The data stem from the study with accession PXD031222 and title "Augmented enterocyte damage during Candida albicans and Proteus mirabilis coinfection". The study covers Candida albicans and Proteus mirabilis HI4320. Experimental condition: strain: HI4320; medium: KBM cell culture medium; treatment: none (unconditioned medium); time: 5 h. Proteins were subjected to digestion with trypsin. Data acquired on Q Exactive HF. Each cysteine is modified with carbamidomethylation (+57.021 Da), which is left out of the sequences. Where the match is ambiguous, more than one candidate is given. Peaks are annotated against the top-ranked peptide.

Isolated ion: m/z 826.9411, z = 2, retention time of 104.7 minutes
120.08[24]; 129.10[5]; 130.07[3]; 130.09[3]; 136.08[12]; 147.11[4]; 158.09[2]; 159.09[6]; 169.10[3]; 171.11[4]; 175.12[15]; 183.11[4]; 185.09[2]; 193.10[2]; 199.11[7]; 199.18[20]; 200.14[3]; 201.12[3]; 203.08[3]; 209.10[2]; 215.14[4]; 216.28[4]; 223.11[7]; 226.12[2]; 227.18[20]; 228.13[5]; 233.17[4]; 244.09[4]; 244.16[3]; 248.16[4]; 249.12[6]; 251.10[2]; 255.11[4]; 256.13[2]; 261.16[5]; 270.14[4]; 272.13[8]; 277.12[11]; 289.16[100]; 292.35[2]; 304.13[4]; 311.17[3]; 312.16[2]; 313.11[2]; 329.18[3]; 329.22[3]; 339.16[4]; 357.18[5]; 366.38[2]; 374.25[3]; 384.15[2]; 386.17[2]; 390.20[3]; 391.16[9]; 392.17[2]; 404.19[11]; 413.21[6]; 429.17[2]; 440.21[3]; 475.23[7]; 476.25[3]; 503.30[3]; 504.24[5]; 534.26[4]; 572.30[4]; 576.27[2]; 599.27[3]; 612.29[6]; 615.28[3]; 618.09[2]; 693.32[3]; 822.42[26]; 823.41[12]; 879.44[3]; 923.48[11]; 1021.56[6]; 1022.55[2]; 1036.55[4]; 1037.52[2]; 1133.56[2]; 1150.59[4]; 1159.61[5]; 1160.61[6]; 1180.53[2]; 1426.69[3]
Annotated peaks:
175.12,y1
289.16,y2
404.19,y3
475.23,y4
612.29,y5
822.42,y7
923.48,y8
1036.55,y9
1150.59,y10
1426.69,y12
227.18,b2
374.25,b3
158.09,y1-NH3
272.13,y2-NH3
1133.56,y10-NH3
199.18,a2
171.11,TP-CO internal
199.11,TP internal
200.14,NL-CO internal
209.10,HA internal
215.14,LT internal
228.13,NL internal
233.17,LF-CO internal
244.09,EN internal
249.12,FE-CO internal
261.16,LF internal
277.12,FE internal
311.17,NLT-H2O internal
329.18,NLT internal
339.16,ENL-H2O internal
357.18,ENL internal
390.20,LFE internal
391.16,FEN internal
504.24,LFEN internal
534.26,PLHAN(deam) internal
120.08,F immonium
Proposed peptide: ILFENLTPLHAN(deam)NR
Confidence: 0.98
Chemical formula: C74H117N21O22; Mass error: -0.3 ppm; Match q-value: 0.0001